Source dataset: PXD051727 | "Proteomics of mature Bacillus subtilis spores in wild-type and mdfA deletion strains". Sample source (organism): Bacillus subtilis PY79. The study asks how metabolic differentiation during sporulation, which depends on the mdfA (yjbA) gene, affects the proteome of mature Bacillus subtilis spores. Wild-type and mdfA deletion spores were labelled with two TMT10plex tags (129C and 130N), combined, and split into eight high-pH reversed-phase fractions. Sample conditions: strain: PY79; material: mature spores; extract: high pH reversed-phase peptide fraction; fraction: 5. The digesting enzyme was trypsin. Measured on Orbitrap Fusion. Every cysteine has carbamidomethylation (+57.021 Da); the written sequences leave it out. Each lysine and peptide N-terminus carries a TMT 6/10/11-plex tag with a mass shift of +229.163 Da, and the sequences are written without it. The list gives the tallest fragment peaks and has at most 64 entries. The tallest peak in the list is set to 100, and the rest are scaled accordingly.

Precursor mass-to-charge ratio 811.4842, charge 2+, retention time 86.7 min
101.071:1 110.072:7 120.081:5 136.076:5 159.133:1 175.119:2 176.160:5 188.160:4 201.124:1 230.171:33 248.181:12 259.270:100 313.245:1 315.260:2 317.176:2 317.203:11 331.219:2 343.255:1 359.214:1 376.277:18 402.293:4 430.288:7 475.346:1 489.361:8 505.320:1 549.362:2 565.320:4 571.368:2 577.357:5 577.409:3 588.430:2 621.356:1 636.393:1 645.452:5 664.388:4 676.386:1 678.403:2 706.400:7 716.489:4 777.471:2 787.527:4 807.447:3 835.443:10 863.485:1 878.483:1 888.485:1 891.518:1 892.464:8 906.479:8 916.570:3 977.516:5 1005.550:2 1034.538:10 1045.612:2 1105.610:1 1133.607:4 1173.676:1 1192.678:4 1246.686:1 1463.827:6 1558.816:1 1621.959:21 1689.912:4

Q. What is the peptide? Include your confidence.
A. SIFEEAAGVLK
Probability: 99%

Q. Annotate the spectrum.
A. 376.277 y(1)+, 489.361 y(2)+, 588.430 y(3)+, 645.452 y(4)+, 716.489 y(5)+, 787.527 y(6)+, 916.570 y(7)+, 1045.612 y(8)+, 1192.678 y(9)+, 317.203 b(1)+, 430.288 b(2)+, 577.357 b(3)+, 706.400 b(4)+, 835.443 b(5)+, 906.479 b(6)+, 977.516 b(7)+, 1034.538 b(8)+, 1133.607 b(9)+, 1246.686 b(10)+, 402.293 a(2)+, 549.362 a(3)+, 678.403 a(4)+, 807.447 a(5)+, 878.483 a(6)+, 1105.610 a(9)+, 1621.959 prec+, 120.081 Imm-F, 230.171 whole tag

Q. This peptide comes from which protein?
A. Chromosome partition protein Smc (smc, P51834), residues 159 to 169.

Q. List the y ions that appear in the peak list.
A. y1, y2, y3, y4, y5, y6, y7, y8 and y9.

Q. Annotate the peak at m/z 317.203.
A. The ion b(1)+ gives the peak at m/z 317.203; it corresponds to the first residue (S), charge 1+.